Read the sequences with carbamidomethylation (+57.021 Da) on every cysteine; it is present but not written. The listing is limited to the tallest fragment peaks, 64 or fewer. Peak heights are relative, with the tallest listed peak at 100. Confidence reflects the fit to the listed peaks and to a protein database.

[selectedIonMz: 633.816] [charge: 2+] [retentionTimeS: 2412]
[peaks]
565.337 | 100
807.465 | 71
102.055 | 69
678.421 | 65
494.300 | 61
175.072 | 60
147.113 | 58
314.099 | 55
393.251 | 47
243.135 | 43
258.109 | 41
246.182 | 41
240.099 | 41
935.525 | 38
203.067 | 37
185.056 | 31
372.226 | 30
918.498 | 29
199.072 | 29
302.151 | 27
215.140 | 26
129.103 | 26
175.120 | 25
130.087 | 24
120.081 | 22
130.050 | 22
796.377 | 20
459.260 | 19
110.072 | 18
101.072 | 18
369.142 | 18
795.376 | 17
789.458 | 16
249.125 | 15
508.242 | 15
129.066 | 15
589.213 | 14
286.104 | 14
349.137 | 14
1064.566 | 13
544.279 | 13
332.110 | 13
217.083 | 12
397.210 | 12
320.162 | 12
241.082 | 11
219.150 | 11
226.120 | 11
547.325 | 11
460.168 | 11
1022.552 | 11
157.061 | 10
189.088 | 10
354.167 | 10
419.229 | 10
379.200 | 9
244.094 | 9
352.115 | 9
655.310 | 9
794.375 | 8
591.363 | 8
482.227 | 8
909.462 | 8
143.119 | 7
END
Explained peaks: 565.337 y5, 807.465 y7, 102.055 E immonium, 678.421 y6, 494.300 y4, 175.072 a2, 147.113 y1, 314.099 b3-H2O, 393.251 y3, 243.135 internal EI, 258.109 internal EQ, 246.182 y2, 240.099 internal EQ-H2O, 935.525 y8, 203.067 b2, 185.056 b2-H2O, 918.498 y8-NH3, 199.072 internal SE-H2O, 302.151 internal ATF-H2O, 215.140 internal EI-CO, 129.103 y1-H2O, 130.087 y1-NH3, 120.081 F immonium, 459.260 y8-H2O^2, 101.072 Q immonium, 789.458 y7-H2O, 249.125 internal TF, 589.213 b5, 1064.566 y9, 332.110 b3, 217.083 internal SE, 320.162 internal ATF, 547.325 y5-H2O, 460.168 b4, 189.088 internal SE-CO, 419.229 internal ATFV
Peptide matches:
* DSEQEIATFVK	very high
Modifications: none
Calculated monoisotopic mass: 1265.6139 Da
Explained intensity: 77%
Cleavages seen: 9 of 10
Organism: Homo sapiens
Neutral mass: 1265.617 Da
Order not shown by the fragments: D1-S2

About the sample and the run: Taxon: Homo sapiens. Conditions of this sample: clinical group: histologically normal; time: adult; material: heart; extract: basic reversed-phase peptide fractionation; method: basic reversed-phase fractionation, LTQ Orbitrap Velos; fraction: 26. Fragmentation technique: HCD.